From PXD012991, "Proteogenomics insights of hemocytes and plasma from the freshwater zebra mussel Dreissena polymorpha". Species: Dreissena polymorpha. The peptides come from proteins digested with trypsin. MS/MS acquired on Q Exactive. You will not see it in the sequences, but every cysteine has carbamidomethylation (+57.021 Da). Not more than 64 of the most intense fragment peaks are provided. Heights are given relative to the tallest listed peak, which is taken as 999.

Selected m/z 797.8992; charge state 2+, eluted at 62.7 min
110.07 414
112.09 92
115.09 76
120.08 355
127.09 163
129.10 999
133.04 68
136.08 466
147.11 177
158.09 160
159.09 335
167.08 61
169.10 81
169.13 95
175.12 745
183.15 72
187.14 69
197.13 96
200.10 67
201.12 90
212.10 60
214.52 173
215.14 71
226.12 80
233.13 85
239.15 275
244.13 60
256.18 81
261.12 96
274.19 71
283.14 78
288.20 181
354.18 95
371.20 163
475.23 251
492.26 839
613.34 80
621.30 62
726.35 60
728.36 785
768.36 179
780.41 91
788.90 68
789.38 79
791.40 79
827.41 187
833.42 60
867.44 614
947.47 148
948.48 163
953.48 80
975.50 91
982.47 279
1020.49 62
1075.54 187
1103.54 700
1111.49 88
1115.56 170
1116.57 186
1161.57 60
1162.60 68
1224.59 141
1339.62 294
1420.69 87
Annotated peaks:
175.12 y1 +R
492.26 y4 +PYG
621.30 y5 +E
768.36 y6 +F
867.44 y7 +V
982.47 y8 +D
1111.49 y9 +E
1224.59 y10 +L
1339.62 y11 +D
256.18 b2 +VR
371.20 b3 +D
613.34 b5 +LE
728.36 b6 +D
827.41 b7 +V
1103.54 b9 +FE
1420.69 b12 +PYG
158.09 y1-NH3
475.23 y4-NH3
239.15 b2-NH3
354.18 b3-NH3
1075.54 a9
788.90 precursor-H2O(2+)
789.38 precursor-NH3(2+)
233.13 internal PY-CO
261.12 internal PY
112.09 imm(R-NH3)
120.08 imm(F)
136.08 imm(Y)
Likeliest peptide: VRDLEDVFEPYGR
Probability correct: 0.99
Lower-ranked matches: none
PTMs: none
Chemical formula: C71H107N19O23
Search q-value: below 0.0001
Source protein: Uncharacterized protein (DPMN_009549, A0A9D4RYB1)
Organism: Dreissena polymorpha
Measured neutral mass: 1593.784 Da
Order not fixed by the main ion series: V1-R2, P10-G12